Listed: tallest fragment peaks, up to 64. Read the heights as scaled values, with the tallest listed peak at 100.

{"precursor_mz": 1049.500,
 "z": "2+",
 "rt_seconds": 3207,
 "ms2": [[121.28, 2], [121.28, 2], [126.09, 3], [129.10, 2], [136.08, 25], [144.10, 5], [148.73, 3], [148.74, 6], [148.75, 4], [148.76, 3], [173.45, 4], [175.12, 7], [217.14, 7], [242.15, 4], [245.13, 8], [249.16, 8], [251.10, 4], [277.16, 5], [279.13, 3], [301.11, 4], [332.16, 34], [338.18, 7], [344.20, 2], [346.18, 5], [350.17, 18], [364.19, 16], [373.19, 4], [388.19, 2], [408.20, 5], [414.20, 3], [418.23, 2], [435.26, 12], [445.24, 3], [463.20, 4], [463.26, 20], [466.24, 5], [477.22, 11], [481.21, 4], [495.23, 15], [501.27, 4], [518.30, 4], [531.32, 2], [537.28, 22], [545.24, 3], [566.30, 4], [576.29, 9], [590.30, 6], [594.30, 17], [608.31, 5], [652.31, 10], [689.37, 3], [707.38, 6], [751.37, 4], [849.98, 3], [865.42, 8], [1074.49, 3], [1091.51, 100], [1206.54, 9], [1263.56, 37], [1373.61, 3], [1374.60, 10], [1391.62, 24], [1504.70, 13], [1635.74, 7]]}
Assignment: VSYIMIQGDPENVDAQYR
Confidence: 99%
Close rivals: none found
Calculated monoisotopic mass: 2096.9837 Da | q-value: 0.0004 | Measured neutral mass: 2096.985 Da | Residues the ladder does not order: V1-Y3, P10-E11
Identified fragments:
  175.12 y1
  338.18 y2
  466.24 y3
  537.28 y4
  652.31 y5
  751.37 y6
  865.42 y7
  1091.51 y9
  1206.54 y10
  1263.56 y11
  1391.62 y12
  1504.70 y13
  1635.74 y14
  350.17 b3
  463.26 b4
  594.30 b5
  707.38 b6
  1074.49 y9-NH3
  1373.61 y12-H2O
  1374.60 y12-NH3
  332.16 b3-H2O
  445.24 b4-H2O
  576.29 b5-H2O
  689.37 b6-H2O
  435.26 a4
  566.30 a5
  217.14 IM-CO internal
  242.15 IQ internal
  245.13 IM internal
  249.16 YI-CO internal
  251.10 SY internal
  277.16 YI internal
  301.11 QGD internal
  346.18 SYI-H2O internal
  364.19 SYI internal
  373.19 MIQ internal
  408.20 YIM internal
  414.20 IQGD internal
  495.23 SYIM internal
  136.08 Y immonium

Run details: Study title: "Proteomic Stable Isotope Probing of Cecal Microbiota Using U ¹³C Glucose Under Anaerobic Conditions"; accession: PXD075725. The proteins were cleaved with trypsin. Fragmentation: HCD; instrument: Orbitrap Fusion Lumos.